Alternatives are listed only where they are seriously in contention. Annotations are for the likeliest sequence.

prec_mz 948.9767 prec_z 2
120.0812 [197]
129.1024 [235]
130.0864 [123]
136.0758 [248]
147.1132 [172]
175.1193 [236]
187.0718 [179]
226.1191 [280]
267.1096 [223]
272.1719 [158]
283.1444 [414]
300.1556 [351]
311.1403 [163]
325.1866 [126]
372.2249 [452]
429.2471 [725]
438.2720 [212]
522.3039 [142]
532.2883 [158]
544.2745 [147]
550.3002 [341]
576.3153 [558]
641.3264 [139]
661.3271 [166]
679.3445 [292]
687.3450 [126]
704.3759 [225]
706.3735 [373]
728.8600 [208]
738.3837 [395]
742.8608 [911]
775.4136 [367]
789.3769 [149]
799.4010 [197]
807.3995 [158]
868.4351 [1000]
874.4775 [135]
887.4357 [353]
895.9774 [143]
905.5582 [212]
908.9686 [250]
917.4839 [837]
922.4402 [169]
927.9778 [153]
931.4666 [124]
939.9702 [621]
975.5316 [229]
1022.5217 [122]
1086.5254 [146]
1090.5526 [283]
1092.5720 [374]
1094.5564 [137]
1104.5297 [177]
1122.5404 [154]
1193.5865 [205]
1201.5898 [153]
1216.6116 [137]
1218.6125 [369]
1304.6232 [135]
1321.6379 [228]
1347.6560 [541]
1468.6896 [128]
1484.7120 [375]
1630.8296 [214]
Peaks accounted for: 742.8608: y13²⁺; 429.2471: y4; 939.9702: p-H2O²⁺; 576.3153: y5; 1347.6560: y12; 372.2249: y3; 1484.7120: y13; 1218.6125: y11; 775.4136: y7; 300.1556: b3; 550.3002: b5; 679.3445: b6; 1090.5526: y10; 226.1191: internal-PQ; 129.1024: y1-H2O; 975.5316: y9; 1321.6379: b12; 704.3759: y6; 267.1096: internal-HE; 1193.5865: b11; 120.0812: F immonium; 799.4010: y14²⁺; 187.0718: b2; 1104.5297: b10-H2O; 147.1132: y1; 922.4402: b8; 661.3271: b12²⁺; 532.2883: b5-H2O; 807.3995: b7; 1122.5404: b10; 1201.5898: y11-NH3; 522.3039: a5; 1094.5564: a10; 1304.6232: b12-NH3; 874.4775: y8; 1468.6896: b13; 687.3450: y6-NH3; 130.0864: y1-NH3
Peptide: EGLIHEQDTVAQFGPQK
Certainty: 0.99
Modified residues: none
Molecular formula: C83H129N23O28
Cleavages seen: 14 of 16
Neutral mass: 1895.939 Da

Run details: This sample is of Homo sapiens origin. Experimental condition: run type: fraction series; strain: HEK293; material: cells; dose: 250 µg peptide; fraction: 03. Proteolytic enzyme: trypsin. Acquired with HCD fragmentation.